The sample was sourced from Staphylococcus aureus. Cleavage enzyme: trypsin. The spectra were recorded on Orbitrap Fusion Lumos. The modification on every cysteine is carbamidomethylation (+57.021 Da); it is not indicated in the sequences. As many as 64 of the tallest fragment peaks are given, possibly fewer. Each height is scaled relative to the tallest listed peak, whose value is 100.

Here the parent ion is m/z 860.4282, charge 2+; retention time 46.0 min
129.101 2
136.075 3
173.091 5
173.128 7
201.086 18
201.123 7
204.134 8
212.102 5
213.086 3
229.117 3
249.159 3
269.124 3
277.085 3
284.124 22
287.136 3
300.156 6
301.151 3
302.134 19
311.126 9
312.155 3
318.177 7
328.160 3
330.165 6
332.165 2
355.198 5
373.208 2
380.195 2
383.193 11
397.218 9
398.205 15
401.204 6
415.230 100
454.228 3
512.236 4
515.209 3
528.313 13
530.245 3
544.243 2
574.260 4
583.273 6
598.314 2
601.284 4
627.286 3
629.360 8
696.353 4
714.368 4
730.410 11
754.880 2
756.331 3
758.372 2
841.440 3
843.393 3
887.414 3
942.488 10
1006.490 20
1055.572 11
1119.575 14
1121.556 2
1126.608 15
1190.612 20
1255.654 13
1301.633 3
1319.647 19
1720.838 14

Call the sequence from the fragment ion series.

The neutral mass is 1718.842 Da for the 2+ precursor at m/z 860.4282.

y series, C-terminal residue first, counted from water plus a proton (19.018):
y2 204.134: +185.116 = maybe G + K; order not shown
y3 318.177: +114.043 = N
y4 415.230: +97.053 = P
y5 528.313: +113.083 = L/I
y6 629.360: +101.047 = T
y7 730.410: +101.050 = T
y9 1006.490: +276.080 = maybe E + M(+15.99); order not shown
y10 1119.575: +113.085 = L/I
y11 1190.612: +71.037 = A
y12 1319.647: +129.035 = E
Last y -> MH+ (whole peptide): 400.20 = residues left unassigned

b series, read from the N-terminus, beginning at a proton (1.007):
b2 201.086: +200.079 = maybe A + E; order not shown
b3 302.134: +101.048 = T
b4 401.204: +99.070 = V
b5 530.245: +129.041 = E
b6 601.284: +71.039 = A
b7 714.368: +113.084 = L/I

That gives [gap 200.079]TVEAL[gap 276.080]TTLPN[gap 185.116]; these steps do not settle the rest. Any L could be I.

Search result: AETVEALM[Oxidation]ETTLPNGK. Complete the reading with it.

- AE: calculated 200.080, observed 200.079
- M[Oxidation]E: calculated 276.078, observed 276.080
- GK: calculated 185.116, observed 185.116
Peptide mass: 1718.840 Da (calculated).

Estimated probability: 99%
Peak annotations: 204.13 (y2) | 318.18 (y3) | 415.23 (y4) | 528.31 (y5) | 629.36 (y6) | 730.41 (y7) | 1006.49 (y9) | 1119.58 (y10) | 1190.61 (y11) | 1319.65 (y12) | 201.09 (b2) | 302.13 (b3) | 401.20 (b4) | 530.25 (b5) | 601.28 (b6) | 714.37 (b7) | 129.10 (y1-H2O) | 301.15 (y3-NH3) | 397.22 (y4-H2O) | 398.21 (y4-NH3) | 841.44 (y8-H2O) | 942.49 (y9-CH4SO) | 1055.57 (y10-CH4SO) | 1126.61 (y11-CH4SO) | 1255.65 (y12-CH4SO) | 1301.63 (y12-H2O) | 284.12 (b3-H2O) | 383.19 (b4-H2O) | 512.24 (b5-H2O) | 583.27 (b6-H2O) | 696.35 (b7-H2O) | 843.39 (b8-H2O) | 173.09 (a2) | 373.21 (a4) | 173.13 (int. TV-CO) | 201.12 (int. TV) | 212.10 (int. PN) | 229.12 (int. VE) | 269.12 (int. PNG) | 277.09 (int. M[Oxidation]E) | 300.16 (int. VEA) | 312.16 (int. ETV-H2O) | 330.17 (int. ETV) | 332.17 (int. ALM[Oxidation])